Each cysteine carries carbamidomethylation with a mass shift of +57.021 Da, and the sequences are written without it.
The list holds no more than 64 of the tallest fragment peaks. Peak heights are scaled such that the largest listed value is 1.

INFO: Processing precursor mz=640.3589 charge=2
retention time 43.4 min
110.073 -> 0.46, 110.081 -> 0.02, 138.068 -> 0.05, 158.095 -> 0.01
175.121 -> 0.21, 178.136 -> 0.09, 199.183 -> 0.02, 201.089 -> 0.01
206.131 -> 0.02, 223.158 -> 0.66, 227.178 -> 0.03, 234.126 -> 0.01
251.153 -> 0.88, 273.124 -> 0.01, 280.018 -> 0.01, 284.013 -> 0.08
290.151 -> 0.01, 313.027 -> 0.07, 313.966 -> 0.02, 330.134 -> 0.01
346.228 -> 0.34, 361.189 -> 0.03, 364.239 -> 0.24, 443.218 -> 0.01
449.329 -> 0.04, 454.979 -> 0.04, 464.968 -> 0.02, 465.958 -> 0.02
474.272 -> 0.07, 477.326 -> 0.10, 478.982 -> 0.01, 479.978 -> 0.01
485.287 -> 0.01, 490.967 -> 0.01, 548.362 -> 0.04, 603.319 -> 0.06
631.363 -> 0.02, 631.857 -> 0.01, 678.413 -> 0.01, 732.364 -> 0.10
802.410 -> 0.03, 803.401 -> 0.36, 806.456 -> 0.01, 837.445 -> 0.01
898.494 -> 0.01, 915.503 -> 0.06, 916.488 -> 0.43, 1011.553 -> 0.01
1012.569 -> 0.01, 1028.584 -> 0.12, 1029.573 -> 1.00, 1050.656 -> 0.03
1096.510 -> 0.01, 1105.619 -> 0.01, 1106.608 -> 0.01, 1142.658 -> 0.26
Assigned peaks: {"175.121": "y1 +R", "290.151": "y2 +D", "361.189": "y3 +A", "474.272": "y4 +L", "603.319": "y5 +E", "732.364": "y6 +Q[+0.9840]", "803.401": "y7 +A", "916.488": "y8 +I", "1029.573": "y9 +L", "1142.658": "y10 +L", "251.153": "b2 +HL", "364.239": "b3 +L", "477.326": "b4 +I", "548.362": "b5 +A", "806.456": "b7 +Q[+0.9840]E", "158.095": "y1-NH3", "273.124": "y2-NH3", "1011.553": "y9-H2O", "346.228": "b3-H2O", "223.158": "a2", "449.329": "a4", "631.363": "prec-H2O²⁺", "199.183": "LL-CO internal", "201.089": "AQ[+0.9840] internal", "227.178": "LL internal", "330.134": "AQ[+0.9840]E internal", "443.218": "IAQ[+0.9840]E internal", "110.073": "H immonium"}
Peptide candidates:
1. HLLIAQ[+0.9840]ELADR, high
Modified residues: deamidation on Q6; Chemical formula: C56H94N16O18; Theoretical neutral mass: 1278.6932 Da; Share of listed intensity explained: 87%; Protein match: G-protein-signaling modulator 1 (GPSM1, Q86YR5); Location: 315-325; Species: Homo sapiens; Observed mass: 1278.703 Da; Order taken from the database: none

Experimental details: Sample organism: Homo sapiens. For digestion, trypsin was used. Fragmentation technique: HCD.